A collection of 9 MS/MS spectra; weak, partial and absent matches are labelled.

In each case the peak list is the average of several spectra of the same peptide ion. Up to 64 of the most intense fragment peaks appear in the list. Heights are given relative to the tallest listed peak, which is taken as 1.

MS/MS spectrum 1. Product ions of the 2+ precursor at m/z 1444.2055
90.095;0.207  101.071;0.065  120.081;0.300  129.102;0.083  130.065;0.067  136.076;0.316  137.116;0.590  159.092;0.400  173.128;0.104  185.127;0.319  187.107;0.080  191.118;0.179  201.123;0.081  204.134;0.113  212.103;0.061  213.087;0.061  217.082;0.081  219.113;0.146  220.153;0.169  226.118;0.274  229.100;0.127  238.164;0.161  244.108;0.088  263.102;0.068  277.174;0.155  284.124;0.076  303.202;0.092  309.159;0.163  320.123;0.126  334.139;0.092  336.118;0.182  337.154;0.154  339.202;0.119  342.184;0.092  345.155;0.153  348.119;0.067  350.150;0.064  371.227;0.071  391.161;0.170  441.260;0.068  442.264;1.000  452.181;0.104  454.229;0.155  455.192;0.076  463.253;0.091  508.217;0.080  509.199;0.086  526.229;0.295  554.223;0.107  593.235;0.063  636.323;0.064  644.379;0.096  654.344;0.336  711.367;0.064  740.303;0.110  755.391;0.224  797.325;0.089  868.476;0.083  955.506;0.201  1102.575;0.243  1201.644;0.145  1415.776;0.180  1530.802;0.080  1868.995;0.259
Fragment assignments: 159.09 Imm-W; 136.08 Imm-Y; 120.08 Imm-F; 526.23 a5+; 191.12 a2+; 391.16 b4+; 219.11 b2+; 740.30 b6+; 554.22 b5+; 334.14 b3+; 797.33 b7+
Best match: AFDGYWGTK[Deamidated]PQ[Deamidated]IDTLVFSITPDASVR[Deamidated] - 0.60

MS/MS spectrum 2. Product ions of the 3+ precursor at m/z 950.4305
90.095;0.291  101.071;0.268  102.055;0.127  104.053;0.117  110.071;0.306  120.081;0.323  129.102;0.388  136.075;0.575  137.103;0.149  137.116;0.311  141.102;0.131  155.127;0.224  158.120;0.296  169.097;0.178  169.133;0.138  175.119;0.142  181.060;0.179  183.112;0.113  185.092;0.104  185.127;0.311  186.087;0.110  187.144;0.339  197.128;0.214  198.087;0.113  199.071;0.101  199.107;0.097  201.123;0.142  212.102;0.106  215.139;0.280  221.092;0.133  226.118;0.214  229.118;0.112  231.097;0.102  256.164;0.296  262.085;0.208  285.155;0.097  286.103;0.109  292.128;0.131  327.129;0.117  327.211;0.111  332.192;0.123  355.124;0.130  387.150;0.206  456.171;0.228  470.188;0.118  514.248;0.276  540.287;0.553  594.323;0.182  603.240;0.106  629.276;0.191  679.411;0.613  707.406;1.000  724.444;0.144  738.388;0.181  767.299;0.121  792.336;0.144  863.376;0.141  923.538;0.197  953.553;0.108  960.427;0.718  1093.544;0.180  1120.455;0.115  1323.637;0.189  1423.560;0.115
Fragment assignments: 960.43 y8+; 136.08 Imm-Y; 185.13 y1+; 256.16 y2+; 514.25 y4+; 101.07 Imm-Q; 387.15 PSSD internal; 629.28 y5+; 792.34 y6+; 863.38 y7+; 102.06 Imm-E; 1423.56 y12+; 1120.46 y9+
Best match: REQLGLPSSDTEISDTC[Carbamidomethyl]PAYDEEAR[Label:13C(6)15N(4)] - 0.90
Calculated mass: 2848.2697 Da
Bond coverage: 9 of 24

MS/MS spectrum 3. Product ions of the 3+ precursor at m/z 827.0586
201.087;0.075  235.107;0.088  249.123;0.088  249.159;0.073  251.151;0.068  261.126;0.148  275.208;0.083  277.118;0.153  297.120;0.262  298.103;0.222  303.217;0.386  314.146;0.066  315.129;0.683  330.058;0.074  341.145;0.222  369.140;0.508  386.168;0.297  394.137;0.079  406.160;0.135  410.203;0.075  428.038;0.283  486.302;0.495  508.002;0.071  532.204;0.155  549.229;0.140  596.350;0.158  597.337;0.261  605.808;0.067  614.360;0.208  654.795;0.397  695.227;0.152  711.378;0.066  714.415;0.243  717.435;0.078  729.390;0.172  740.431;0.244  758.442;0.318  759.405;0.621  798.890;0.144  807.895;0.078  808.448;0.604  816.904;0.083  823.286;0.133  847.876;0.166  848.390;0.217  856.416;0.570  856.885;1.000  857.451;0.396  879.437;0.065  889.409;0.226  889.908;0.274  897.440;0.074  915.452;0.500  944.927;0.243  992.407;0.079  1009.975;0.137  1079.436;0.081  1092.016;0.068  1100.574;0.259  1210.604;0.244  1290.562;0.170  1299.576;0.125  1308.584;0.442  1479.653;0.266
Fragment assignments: 315.13 b3+; 369.14 b4-NH3+; 915.45 y8+; 486.30 y4+; 386.17 b4+; 297.12 b3-H2O+; 597.34 y5-NH3+; 298.10 b3-NH3+; 341.15 DQP internal; 614.36 y5+; 729.39 y6+; 275.21 y2+; 897.44 y8-H2O+; 314.15 QGQ internal; 711.38 y6-H2O+
Best match: ANEAY[Phospho]LQGQLGNPKGEDQPNKK - 0.90
Calculated mass: 2478.1540 Da
Bond coverage: 7 of 21

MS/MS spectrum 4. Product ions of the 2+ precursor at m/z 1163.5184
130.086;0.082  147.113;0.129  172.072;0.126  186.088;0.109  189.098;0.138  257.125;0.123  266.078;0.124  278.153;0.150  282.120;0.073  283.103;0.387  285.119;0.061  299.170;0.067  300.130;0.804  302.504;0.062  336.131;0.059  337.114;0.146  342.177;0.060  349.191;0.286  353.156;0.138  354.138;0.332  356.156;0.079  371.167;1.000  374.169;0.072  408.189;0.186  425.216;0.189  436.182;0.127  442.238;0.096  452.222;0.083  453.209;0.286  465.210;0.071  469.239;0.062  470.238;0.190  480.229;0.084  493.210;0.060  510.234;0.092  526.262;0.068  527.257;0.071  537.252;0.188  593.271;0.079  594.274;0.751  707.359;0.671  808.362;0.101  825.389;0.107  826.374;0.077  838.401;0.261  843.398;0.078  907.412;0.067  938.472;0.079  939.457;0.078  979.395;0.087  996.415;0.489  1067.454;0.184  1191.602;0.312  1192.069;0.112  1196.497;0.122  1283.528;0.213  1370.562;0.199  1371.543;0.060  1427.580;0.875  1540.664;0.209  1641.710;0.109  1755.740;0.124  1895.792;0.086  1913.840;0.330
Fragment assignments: 371.17 b4+; 300.13 b3+; 594.27 y6+; 707.36 y7+; 283.10 b3-NH3+; 354.14 b4-NH3+; 1913.84 b21-CH4SO+; 349.19 y3+; 453.21 b5-NH3+; 1370.56 y14+; 470.24 b5+; 537.25 y5+; 278.15 y2+; 353.16 b4-H2O+; 147.11 y1+; 172.07 b2+; 257.13 GQA internal; 186.09 GQ internal; 825.39 b9-H2O+; 442.24 a5+; 510.23 b6-NH3+; 480.23 y4+; 452.22 b5-H2O+; 130.09 y1-NH3+; 938.47 b10-H2O+; 939.46 b10-NH3+; 843.40 b9+; 826.37 b9-NH3+; 282.12 b3-H2O+; 374.17 GTNT internal; 527.26 b6+; 299.17 QAV internal; 1371.54 y14+ isotope
Best match: NGQAVGTNTIGSSEAC[Dehydrated]M[Oxidation]LGGMAMK - 0.98
Calculated mass: 2325.0222 Da
Bond coverage: 14 of 23

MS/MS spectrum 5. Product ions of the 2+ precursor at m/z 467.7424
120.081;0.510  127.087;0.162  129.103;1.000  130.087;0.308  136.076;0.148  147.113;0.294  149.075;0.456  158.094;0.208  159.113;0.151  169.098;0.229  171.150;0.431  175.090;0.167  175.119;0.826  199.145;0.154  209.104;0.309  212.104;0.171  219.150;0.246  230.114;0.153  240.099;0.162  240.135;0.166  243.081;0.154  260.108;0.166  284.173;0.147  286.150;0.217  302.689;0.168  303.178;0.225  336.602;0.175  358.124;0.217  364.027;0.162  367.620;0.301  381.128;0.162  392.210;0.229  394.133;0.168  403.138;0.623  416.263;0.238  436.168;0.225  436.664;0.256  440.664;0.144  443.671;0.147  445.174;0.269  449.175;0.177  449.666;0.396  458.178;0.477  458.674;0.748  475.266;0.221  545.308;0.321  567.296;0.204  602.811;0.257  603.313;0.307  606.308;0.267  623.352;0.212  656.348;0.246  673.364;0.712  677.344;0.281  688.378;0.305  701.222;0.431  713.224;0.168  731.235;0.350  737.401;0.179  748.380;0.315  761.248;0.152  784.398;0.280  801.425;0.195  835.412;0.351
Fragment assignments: 175.12 y1+; 835.41 y8+; 748.38 y7+; 677.34 y6+; 606.31 y5+; 169.10 b2-H2O+; 303.18 y2+; 475.27 y4+; 286.15 y2-NH3+; 158.09 y1-NH3+; 240.14 b3-H2O+; 159.11 a2+
Best match: VSAAMTAQR - 0.99
Calculated mass: 933.4702 Da
Bond coverage: 7 of 8

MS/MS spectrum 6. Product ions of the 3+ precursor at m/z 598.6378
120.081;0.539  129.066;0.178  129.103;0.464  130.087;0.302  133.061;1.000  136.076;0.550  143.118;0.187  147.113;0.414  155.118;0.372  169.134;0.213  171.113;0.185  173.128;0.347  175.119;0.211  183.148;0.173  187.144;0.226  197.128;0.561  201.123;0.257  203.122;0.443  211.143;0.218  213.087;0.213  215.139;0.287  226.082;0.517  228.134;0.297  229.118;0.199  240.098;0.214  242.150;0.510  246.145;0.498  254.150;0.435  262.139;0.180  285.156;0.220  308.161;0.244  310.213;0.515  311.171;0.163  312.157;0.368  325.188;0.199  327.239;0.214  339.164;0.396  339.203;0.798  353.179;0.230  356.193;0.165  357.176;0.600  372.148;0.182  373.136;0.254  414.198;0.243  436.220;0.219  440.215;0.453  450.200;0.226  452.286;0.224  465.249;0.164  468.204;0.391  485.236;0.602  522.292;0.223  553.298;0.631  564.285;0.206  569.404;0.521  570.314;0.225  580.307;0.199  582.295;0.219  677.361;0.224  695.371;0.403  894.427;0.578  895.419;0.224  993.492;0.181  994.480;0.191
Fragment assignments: 894.43 y7+; 120.08 Imm-F; 129.10 y1-H2O+; 203.12 a2+; 147.11 y1+; 130.09 y1-NH3+; 895.42 y7+ isotope; 522.29 y4+; 994.48 y8+ isotope; 993.49 y8+; 262.14 y2+
Best match: VMITENLVDQEFLDK - 0.90
Calculated mass: 1792.8917 Da
Bond coverage: 5 of 14

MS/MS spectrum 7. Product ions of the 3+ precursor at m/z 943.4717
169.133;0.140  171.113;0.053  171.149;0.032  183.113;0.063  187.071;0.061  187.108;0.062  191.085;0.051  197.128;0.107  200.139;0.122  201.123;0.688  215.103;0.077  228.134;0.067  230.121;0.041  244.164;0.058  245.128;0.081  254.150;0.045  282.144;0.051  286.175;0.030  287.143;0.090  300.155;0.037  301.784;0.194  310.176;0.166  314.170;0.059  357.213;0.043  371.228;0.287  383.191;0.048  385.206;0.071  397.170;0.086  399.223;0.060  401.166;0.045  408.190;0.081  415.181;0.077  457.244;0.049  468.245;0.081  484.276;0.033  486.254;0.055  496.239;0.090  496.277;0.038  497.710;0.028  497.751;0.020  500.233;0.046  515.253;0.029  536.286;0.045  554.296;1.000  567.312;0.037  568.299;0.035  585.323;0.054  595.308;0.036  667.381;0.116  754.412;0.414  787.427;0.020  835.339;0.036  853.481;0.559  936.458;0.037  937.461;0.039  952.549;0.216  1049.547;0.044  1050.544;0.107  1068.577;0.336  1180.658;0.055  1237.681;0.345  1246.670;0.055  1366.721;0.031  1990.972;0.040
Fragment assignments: 554.30 y4+; 201.12 SL internal; 853.48 y7+; 754.41 y6+; 1237.68 y11+; 952.55 y8+; 310.18 y2+; 667.38 y5+; 1050.54 y9-NH3+; 408.19 PFY internal; 245.13 PF internal; 415.18 EGID internal; 215.10 DV internal; 385.21 GIDV internal; 183.11 b2-H3PO4+; 187.11 VS internal; 187.07 EG internal; 399.22 VEGI internal; 314.17 DVV internal; 1180.66 y10+; 171.11 GI internal; 282.14 EGI-H2O internal; 457.24 y3+; 536.29 y4-H2O+; 357.21 KVE internal; 937.46 parent-H2O+++; 300.16 EGI internal; 1366.72 y12+; 286.18 VVS internal
Best match: S[Phospho]IDEQEDKPLKVEGIDVVSLPFYK - 0.90
Calculated mass: 2827.3933 Da
Bond coverage: 10 of 23

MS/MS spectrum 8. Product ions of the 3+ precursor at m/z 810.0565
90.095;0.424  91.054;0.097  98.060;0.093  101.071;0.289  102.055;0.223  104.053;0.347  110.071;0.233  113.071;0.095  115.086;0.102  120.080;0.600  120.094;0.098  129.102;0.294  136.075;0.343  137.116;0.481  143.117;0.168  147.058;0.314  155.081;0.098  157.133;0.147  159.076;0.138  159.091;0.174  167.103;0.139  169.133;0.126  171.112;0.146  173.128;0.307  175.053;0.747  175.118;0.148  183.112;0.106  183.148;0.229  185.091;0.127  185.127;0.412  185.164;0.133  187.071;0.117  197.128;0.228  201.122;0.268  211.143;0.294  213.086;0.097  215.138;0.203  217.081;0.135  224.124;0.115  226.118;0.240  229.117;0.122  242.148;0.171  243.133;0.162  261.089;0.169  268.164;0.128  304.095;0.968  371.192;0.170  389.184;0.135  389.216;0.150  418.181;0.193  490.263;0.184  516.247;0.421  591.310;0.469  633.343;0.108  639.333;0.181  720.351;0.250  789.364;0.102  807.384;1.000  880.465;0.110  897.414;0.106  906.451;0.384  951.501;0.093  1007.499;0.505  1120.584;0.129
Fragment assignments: 807.38 b15-NH3++; 120.08 Imm-F; 104.05 Imm-M; 101.07 Imm-Q; 102.06 Imm-E; 371.19 b6-NH3++; 261.09 b2+
Best match: MELVLK[Carboxy]DAQSALTVSE[Carboxy]TTFGR[Carboxy] - 0.45 or ME[Carboxy]LVLK[Carboxy]DAQSALTVSETTFGR[Carboxy] - 0.15
These differ only in where the modification sits.

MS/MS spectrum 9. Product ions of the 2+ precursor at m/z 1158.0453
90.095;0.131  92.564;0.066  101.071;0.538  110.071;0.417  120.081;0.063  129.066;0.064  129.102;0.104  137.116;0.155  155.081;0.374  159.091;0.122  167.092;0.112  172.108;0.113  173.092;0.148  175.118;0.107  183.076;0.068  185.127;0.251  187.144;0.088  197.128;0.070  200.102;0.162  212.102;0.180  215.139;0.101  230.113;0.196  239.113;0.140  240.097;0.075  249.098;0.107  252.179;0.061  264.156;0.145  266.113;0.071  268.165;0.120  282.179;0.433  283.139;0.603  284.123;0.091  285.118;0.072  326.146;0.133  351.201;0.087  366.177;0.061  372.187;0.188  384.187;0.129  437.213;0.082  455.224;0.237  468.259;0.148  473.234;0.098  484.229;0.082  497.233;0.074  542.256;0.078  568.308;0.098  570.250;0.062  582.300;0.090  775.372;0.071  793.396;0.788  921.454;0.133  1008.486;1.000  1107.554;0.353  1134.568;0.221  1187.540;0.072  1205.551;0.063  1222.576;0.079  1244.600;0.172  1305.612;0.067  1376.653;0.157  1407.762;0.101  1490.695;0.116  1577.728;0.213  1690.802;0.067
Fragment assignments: 283.14 b3-H2O+; 101.07 Imm-Q; 155.08 b2-H2O+; 455.22 b5-H2O+; 372.19 b4+; 173.09 b2+; 159.09 Imm-W; 568.31 b6-H2O+; 473.23 b5+; 284.12 b3-NH3+
Best match: ATQATLSNAM[Carbamidomethyl]DVSQPNNWPR[Carbamidomethyl] - 0.60

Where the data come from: The sample derives from Escherichia coli. Peptide fragmentation: HCD.